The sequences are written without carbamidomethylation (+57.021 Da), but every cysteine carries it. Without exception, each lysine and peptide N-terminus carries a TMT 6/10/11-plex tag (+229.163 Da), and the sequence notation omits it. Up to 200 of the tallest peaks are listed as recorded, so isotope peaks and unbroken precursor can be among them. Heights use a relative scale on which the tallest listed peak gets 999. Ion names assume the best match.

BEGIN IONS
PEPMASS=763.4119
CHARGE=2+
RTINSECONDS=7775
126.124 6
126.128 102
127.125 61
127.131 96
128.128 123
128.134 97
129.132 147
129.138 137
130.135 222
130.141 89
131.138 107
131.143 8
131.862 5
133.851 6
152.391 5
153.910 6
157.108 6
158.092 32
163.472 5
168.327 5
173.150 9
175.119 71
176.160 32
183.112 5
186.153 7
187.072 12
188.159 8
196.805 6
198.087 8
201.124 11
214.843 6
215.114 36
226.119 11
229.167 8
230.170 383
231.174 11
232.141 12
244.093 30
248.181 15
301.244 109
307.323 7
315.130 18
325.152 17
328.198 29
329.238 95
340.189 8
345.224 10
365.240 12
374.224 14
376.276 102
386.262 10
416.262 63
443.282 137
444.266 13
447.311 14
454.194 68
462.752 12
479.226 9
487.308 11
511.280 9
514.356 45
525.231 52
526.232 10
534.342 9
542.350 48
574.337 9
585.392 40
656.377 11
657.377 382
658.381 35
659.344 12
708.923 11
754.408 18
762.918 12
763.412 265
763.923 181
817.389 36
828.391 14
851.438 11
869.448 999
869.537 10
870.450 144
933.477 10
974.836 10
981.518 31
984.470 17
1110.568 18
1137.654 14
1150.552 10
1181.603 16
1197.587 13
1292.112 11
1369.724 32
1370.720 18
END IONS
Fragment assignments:
y1: 175.119
y2: 232.141
y3: 345.224
y4: 416.262
y7: 659.344
y9: 869.448
y10: 984.470
y12: 1197.587
b1: 329.238
b2: 443.282
b3: 542.350
b4: 657.377
b8: 981.518
b9: 1110.568
b10: 1181.603
y1-H2O: 157.108
y1-NH3: 158.092
y2-NH3: 215.114
y3-NH3: 328.198
y9-H2O: 851.438
a1: 301.244
a3: 514.356
precursor-H2O 2+: 754.408
precursor 2+: 763.412
internal GE: 187.072
internal GGE: 244.093
internal GGEA: 315.130
internal E(-h2o)VGG: 325.152
cleaved tag: 230.170
tag reporter: 126.124
tag reporter: 126.128
tag reporter: 127.125
tag reporter: 127.131
tag reporter: 128.128
tag reporter: 128.134
tag reporter: 129.132
tag reporter: 129.138
tag reporter: 130.135
tag reporter: 130.141
tag reporter: 131.138
tag reporter: 131.143
cleaved tag iso1: 231.174
b4 iso1: 658.381
y9 iso1: 870.450
Best hit: VNVDE(-h2o)VGGEALGR
Confidence: 0.85
Other contenders: n/a
Mods: dehydration on E5; Elemental formula: C62[13C]4H109N18[15N]O22; Matched intensity: 82%; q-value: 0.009; Protein: Hemoglobin subunit beta (HBB, P68871); Order not fixed by the main ion series: E5-V6

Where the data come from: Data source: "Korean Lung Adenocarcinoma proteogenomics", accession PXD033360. The sample derives from Homo sapiens. Experimental condition: material: lung tissue; clinical group: never-smoker lung adenocarcinoma without EGFR or ALK alteration; extract: tryptic peptides, high-pH reversed-phase fraction, global proteome; fraction: 13. Digestion was done with trypsin. Instrument used: Q Exactive. Fragmentation used: HCD.